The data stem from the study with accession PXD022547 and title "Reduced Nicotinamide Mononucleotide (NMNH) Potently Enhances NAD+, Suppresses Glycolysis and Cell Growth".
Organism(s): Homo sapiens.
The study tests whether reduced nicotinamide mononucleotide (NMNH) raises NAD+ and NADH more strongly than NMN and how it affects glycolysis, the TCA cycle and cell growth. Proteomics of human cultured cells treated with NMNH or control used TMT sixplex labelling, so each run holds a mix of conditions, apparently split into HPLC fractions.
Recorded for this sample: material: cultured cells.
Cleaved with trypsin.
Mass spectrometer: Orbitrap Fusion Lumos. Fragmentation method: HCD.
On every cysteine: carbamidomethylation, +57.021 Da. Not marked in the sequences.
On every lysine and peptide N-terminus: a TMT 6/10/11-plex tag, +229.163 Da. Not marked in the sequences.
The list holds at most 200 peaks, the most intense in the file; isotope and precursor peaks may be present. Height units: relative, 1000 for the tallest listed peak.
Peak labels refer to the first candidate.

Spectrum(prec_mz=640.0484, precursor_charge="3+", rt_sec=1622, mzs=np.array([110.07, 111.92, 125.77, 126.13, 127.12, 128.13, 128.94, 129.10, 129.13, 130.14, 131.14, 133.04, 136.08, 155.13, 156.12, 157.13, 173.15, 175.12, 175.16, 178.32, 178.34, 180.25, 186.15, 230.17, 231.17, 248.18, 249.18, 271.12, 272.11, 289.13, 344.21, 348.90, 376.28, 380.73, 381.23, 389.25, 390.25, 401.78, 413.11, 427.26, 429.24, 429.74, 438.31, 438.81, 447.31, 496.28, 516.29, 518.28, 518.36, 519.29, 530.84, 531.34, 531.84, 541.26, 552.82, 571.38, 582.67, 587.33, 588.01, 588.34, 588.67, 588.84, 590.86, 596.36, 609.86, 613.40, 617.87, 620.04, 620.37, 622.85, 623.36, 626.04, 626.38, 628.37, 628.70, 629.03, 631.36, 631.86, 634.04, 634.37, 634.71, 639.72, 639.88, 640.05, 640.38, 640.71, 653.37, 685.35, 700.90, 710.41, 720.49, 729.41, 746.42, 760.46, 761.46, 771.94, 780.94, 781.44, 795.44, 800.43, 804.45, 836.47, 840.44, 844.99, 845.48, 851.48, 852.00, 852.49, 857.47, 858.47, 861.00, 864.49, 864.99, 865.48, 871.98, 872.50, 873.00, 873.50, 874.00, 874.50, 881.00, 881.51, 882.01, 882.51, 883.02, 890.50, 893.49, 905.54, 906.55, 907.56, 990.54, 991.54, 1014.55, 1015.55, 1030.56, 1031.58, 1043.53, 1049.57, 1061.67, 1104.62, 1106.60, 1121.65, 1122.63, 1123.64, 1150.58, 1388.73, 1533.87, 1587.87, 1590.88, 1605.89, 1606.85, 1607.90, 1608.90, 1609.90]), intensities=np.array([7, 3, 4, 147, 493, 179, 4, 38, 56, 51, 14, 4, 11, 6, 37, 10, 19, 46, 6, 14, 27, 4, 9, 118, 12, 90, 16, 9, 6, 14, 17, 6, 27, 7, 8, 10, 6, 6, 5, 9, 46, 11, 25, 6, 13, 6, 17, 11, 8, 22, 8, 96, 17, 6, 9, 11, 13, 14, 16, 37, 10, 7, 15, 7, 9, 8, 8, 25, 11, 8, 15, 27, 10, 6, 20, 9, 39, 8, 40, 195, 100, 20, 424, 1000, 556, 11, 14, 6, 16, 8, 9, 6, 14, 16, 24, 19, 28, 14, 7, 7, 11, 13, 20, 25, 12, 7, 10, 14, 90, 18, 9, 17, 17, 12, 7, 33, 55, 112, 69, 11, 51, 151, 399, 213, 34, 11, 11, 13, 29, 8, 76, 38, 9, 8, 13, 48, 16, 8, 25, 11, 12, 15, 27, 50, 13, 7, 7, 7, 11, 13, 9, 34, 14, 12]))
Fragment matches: 640.05: precursor^3; 640.38: precursor^3+i; 127.12: tag reporter; 634.37: precursor-NH3^3; 128.13: tag reporter; 126.13: tag reporter; 230.17: intact tag; 634.71: precursor-NH3^3+i; 531.34: y6^2; 857.47: b5; 129.13: tag reporter; 130.14: tag reporter; 429.24: b5^2; 634.04: precursor-H2O^3; 376.28: y1; 438.31: y4^2; 1061.67: y6; 840.44: b5-NH3; 771.94: b10^2; 858.47: b5+i; 531.84: y6^2+i; 344.21: b1; 1043.53: b7; 700.90: b8^2; 131.14: tag reporter; 653.37: y8^2; 447.31: y2; 231.17: intact tag+i; 429.74: b5^2+i; 640.71: precursor^3+2i; 613.40: b3; 438.81: y4^2+i
Candidate peptides: {"NLREDGEKAAK": "near certain"}
PTMs: only the fixed ones; Molecular formula: C74[13C]12H147N20[15N]3O25; Matched intensity: 52%; Protein match: Guanine nucleotide-binding protein G(i) subunit alpha-3 (GNAI3, P08754); Residues: 22-32; Neutral mass: 1917.123 Da; Residues whose order the peaks leave open: L2-R3, E4-D5, G6-E7